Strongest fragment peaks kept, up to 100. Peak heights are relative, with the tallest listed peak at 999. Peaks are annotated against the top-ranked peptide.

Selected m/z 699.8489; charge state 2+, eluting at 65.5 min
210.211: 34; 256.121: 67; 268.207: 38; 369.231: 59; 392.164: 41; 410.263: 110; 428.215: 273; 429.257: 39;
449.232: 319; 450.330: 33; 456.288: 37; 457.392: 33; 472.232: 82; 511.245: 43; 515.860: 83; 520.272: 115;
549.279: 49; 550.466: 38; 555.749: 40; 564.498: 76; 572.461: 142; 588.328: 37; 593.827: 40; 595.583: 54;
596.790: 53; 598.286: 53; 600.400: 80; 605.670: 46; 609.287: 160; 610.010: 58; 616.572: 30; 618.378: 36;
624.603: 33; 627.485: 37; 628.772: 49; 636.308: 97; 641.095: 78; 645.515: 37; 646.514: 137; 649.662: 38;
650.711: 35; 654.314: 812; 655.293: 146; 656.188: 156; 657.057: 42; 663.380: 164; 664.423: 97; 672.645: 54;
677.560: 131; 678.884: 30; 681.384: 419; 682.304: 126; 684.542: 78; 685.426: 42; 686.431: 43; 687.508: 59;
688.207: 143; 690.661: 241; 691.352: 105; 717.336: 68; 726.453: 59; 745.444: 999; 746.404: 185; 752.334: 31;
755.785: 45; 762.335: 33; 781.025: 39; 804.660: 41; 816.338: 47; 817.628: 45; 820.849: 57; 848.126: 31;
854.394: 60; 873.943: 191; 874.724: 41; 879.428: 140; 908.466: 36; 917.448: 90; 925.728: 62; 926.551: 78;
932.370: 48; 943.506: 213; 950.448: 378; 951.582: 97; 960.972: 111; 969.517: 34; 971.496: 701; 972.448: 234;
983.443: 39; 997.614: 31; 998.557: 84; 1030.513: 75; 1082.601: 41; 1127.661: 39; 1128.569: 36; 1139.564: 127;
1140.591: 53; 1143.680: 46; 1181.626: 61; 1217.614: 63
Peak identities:
y4 449.232
y5 520.272
y9 971.496
y11 1139.564
b5 428.215
b7 654.314
b9 879.428
b10 950.448
b13 1217.614
b7-H2O 636.308
b11-NH3 1030.513
p-NH3(2+) 691.352
Assignment: TSAPAPEPQAPGLY
P(correct): 85%
PTMs: none
Elemental formula: C63H95N15O21
Theoretical neutral mass: 1397.6827 Da
Share of listed intensity explained: 30%
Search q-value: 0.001
Precursor neutral mass: 1397.683 Da
Cleavage: one end was not made by the enzyme
Order not shown by the fragments: T1-A3, P4-A5, P6-E7, P8-Q9, P11-L13

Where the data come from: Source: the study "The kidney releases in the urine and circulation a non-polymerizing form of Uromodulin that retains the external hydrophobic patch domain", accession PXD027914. Source organism: Homo sapiens. Enzymatic digestion was performed using chymotrypsin. MS/MS fragmentation: CID.